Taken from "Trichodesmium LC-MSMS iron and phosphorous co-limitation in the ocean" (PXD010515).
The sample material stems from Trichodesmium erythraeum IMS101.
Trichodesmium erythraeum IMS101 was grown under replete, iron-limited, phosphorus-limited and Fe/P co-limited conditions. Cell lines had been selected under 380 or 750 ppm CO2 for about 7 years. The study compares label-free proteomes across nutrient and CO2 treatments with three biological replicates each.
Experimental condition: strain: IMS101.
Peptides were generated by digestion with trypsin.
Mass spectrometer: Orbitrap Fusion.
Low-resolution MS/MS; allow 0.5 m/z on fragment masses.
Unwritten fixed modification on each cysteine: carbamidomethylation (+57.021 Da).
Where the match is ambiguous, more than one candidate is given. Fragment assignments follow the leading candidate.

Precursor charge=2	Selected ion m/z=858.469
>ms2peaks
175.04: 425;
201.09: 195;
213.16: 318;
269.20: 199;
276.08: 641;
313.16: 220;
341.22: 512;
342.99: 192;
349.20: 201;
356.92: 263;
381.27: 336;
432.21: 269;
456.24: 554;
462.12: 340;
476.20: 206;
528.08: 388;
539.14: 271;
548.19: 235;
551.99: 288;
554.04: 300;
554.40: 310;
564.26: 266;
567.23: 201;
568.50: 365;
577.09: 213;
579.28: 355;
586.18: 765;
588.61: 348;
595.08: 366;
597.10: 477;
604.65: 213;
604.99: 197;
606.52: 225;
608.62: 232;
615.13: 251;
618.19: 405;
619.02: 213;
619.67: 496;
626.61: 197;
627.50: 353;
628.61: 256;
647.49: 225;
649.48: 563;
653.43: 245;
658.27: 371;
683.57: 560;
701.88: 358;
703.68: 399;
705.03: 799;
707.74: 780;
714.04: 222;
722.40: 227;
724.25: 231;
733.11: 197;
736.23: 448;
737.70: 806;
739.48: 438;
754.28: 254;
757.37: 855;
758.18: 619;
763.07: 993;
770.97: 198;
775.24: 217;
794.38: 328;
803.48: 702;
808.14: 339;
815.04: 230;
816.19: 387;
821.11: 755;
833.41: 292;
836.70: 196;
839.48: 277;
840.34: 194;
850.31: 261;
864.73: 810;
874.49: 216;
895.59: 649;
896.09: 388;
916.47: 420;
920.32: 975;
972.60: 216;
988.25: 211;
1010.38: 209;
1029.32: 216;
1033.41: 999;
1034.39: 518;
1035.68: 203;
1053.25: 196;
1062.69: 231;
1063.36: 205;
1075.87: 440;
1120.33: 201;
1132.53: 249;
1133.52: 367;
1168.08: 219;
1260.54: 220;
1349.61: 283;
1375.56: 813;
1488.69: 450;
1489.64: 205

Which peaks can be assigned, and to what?
y1 = 175.04; y2 = 276.08; y5 = 618.19; y7 = 833.41; y8 = 920.32; y9 = 1033.41; y10 = 1132.53; y11 = 1260.54; y12 = 1375.56; y13 = 1488.69; y14(2+) = 794.38; b3 = 341.22; b4 = 456.24; b5-NH3 = 567.23; a3 = 313.16; y5 13C = 619.02; y9 13C = 1034.39; y13 13C = 1489.64

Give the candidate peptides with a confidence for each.
KVIDQVLSQSNIDTR
Reliability: 99%